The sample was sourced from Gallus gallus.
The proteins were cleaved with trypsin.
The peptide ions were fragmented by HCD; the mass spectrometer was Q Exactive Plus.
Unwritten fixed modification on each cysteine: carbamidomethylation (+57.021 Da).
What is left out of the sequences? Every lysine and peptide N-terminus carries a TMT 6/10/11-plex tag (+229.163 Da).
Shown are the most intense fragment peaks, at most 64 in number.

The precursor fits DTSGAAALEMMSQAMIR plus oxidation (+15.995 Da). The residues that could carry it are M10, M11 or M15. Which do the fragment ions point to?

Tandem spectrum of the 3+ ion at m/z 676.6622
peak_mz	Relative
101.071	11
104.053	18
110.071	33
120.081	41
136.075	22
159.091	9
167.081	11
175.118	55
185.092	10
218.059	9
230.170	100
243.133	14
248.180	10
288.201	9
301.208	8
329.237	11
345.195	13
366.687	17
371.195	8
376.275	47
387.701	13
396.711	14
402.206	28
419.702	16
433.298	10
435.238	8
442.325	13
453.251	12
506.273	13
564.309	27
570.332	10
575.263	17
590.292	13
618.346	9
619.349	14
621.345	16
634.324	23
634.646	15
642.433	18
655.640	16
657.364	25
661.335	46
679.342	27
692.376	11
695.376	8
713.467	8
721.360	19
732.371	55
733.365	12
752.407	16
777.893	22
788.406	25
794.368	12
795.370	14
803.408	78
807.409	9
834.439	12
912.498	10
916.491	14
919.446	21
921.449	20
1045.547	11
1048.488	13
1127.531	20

On the basis of y4 at 506.273, y5 at 634.324 and y6 at 721.360, the site that fits is M15, not M11. Compatible with y4 at 506.273, y5 at 634.324 and y6 at 721.360: M15. Not compatible: M10. The site is M15: DTSGAAALEMMSQAM(ox)IR.

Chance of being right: 99%
Ions assigned: 101.071 is imm. Q | 104.053 is imm. M | 175.118 is y1 | 230.170 is whole tag | 288.201 is y2 | 345.195 is b1 | 435.238 is y3 | 506.273 is y4 | 570.332 is y5-CH4SO | 590.292 is b4 | 634.324 is y5 | 657.364 is y6-CH4SO | 661.335 is b5 | 721.360 is y6 | 732.371 is b6 | 788.406 is y7-CH4SO | 803.408 is b7 | 916.491 is b8 | 919.446 is y8-CH4SO | 1045.547 is b9 | 1048.488 is y9-CH4SO